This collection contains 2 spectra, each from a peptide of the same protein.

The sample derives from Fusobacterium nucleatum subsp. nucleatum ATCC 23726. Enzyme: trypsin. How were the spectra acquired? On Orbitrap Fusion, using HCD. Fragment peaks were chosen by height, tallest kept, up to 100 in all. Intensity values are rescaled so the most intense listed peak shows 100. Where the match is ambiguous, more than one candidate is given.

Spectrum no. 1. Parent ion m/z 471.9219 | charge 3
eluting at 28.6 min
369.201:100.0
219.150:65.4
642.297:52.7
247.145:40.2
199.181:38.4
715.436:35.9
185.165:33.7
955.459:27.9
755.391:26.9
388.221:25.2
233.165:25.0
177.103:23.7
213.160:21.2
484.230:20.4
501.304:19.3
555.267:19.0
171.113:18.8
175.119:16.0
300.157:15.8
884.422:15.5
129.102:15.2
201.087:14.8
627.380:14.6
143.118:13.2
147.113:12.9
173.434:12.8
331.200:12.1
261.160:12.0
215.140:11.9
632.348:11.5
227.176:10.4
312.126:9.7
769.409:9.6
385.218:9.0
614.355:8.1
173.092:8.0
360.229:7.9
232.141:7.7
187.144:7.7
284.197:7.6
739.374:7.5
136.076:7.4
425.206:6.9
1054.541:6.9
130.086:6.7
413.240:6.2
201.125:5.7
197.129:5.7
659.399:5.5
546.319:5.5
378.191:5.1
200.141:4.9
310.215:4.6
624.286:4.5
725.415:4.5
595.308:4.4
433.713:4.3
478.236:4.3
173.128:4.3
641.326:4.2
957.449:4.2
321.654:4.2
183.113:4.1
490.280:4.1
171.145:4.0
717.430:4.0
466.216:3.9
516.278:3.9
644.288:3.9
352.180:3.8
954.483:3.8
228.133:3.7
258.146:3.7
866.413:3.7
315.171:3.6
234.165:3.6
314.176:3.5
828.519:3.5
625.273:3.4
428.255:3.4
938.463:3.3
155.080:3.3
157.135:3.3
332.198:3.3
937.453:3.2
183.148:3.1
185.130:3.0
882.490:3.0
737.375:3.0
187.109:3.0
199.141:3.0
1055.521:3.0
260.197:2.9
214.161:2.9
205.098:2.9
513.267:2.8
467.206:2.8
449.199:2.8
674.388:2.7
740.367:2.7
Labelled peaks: 175.12 [y1], 232.14 [y2], 369.20 [y3], 484.23 [y4], 555.27 [y5], 642.30 [y6], 321.65 [y6^2], 755.39 [y7], 378.19 [y7^2], 884.42 [y8], 955.46 [y9], 478.24 [y9^2], 1054.54 [y10], 352.18 [y10^3], 247.15 [b2], 360.23 [b3], 466.22 [y4-H2O], 467.21 [y4-NH3], 624.29 [y6-H2O], 625.27 [y6-NH3], 737.38 [y7-H2O], 866.41 [y8-H2O], 433.71 [y8-H2O^2], 937.45 [y9-H2O], 219.15 [a2], 143.12 [VA-CO internal], 171.11 [VA internal], 173.09 [AE-CO internal], 173.13 [IS-CO internal], 183.11 [IS-H2O internal], 185.17 [IV-CO internal], 201.09 [AE internal], 201.13 [IS internal], 213.16 [IV internal], 233.17 [FI-CO internal], 261.16 [FI internal], 284.20 [IVA internal], 300.16 [VAE internal], 413.24 [IVAE internal], 938.46 [y9-H2O 13C]
Rank 1: VFIVAEISAN[+0.9840]HGR [firm]

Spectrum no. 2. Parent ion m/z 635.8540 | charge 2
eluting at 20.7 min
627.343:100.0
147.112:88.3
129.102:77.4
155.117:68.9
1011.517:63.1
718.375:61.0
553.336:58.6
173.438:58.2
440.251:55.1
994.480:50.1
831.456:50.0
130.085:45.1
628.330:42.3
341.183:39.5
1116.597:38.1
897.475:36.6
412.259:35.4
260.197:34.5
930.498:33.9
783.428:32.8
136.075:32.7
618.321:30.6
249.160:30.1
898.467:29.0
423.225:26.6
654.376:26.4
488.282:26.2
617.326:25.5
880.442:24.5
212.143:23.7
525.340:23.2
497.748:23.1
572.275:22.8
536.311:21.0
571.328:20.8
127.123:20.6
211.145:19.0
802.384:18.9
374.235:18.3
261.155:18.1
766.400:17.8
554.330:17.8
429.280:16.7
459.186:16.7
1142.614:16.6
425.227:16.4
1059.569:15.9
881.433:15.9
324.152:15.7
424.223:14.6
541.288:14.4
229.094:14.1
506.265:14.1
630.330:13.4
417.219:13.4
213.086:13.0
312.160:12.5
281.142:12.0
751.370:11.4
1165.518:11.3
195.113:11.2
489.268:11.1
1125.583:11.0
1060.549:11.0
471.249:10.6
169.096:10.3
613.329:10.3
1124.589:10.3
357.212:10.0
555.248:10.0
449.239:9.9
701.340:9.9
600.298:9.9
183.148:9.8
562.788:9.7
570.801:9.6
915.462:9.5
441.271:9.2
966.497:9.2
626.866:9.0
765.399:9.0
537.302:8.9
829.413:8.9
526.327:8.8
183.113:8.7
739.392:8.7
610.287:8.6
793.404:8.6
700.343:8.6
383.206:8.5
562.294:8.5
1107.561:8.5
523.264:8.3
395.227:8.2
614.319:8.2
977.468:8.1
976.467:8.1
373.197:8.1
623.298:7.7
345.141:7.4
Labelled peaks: 147.11 [y1], 260.20 [y2], 374.24 [y3], 488.28 [y4], 617.33 [y5], 718.38 [y6], 831.46 [y7], 1059.57 [y9], 1116.60 [y10], 155.12 [b1], 212.14 [b2], 341.18 [b3], 440.25 [b4], 553.34 [b5], 654.38 [b6], 783.43 [b7], 897.48 [b8], 449.24 [b8^2], 1011.52 [b9], 506.27 [b9^2], 1124.59 [b10], 129.10 [y1-H2O], 130.09 [y1-NH3], 357.21 [y3-NH3], 471.25 [y4-NH3], 600.30 [y5-NH3], 701.34 [y6-NH3], 195.11 [b2-NH3], 324.15 [b3-NH3], 423.23 [b4-NH3], 536.31 [b5-NH3], 765.40 [b7-H2O], 766.40 [b7-NH3], 383.21 [b7-H2O^2], 880.44 [b8-NH3], 994.48 [b9-NH3], 497.75 [b9-NH3^2], 1107.56 [b10-NH3], 127.12 [a1], 412.26 [a4], 525.34 [a5], 627.34 [precursor-NH3^2], 229.09 [NN internal], 345.14 [TEN internal], 459.19 [TENN internal], 1125.58 [b10 13C]
Rank 1: [+26.0157]-KGEVITENNIK [good]

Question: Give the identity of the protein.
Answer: Pseudaminic acid synthase (pseI, D5RFF8).

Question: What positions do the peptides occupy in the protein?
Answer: VFIVAEISANHGR (171-183), KGEVITENNIK (456-466).

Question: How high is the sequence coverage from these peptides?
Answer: They account for 24 of the protein's 508 residues (5%).